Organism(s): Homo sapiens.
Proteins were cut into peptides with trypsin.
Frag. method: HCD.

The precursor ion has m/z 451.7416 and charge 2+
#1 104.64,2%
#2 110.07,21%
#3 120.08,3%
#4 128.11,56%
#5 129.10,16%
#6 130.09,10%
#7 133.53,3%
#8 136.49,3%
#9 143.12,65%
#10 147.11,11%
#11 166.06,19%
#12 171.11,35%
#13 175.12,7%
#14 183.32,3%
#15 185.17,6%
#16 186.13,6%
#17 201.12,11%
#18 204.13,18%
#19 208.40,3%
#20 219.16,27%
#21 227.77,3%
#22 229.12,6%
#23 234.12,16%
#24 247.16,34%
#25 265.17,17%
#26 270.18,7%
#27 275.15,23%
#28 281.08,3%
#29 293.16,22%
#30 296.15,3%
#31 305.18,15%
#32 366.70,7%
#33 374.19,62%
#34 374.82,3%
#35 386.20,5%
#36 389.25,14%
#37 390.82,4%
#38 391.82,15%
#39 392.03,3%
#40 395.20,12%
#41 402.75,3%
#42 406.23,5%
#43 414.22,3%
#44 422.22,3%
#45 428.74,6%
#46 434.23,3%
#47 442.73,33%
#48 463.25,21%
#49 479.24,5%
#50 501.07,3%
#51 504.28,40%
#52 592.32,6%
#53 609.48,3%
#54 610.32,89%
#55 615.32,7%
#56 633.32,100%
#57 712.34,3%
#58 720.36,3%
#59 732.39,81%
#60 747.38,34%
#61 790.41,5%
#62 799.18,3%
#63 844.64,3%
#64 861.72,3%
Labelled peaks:
| m/z | ion |
|---|---|
| 147.11 | y1 +K |
| 204.13 | y2 +G |
| 305.18 | y3 +T |
| 406.23 | y4 +T |
| 463.25 | y5 +G |
| 610.32 | y6 +F |
| 747.38 | y7 +H |
| 374.19 | y7^2 |
| 293.16 | b2 +[Acetyl]-IH |
| 129.10 | y1-H2O |
| 130.09 | y1-NH3 |
| 186.13 | y2-H2O |
| 275.15 | b2-H2O |
| 422.22 | b3-H2O |
| 479.24 | b4-H2O |
| 128.11 | a1 |
| 265.17 | a2 |
| 442.73 | p-H2O^2 |
| 110.07 | Imm-H |
| 120.08 | Imm-F |
ID: [Acetyl]-IHFGTTGK (almost certain, 99%)
Modified residues: acetylation on the N-terminus | Monoisotopic mass: 901.4658 Da | Intensity explained: 44%